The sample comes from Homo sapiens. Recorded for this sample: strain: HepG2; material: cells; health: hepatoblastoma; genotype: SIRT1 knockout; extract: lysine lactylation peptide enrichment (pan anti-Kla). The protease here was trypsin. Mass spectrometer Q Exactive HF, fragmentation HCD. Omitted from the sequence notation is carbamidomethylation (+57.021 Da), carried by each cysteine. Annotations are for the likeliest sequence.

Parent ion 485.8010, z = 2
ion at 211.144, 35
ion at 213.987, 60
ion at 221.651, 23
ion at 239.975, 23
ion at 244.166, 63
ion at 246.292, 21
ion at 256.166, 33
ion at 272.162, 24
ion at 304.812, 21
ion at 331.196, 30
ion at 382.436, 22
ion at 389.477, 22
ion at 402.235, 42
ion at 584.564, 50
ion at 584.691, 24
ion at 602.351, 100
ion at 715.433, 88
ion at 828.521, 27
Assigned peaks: 244.166: y2, 331.196: y3, 402.235: y4, 602.351: y5, 715.433: y6, 828.521: y7, 256.166: b3, 272.162: K[Lactyl]A internal
Match: AALLK[Lactyl]ASPK
Match probability: 0.75
Runners-up: nothing close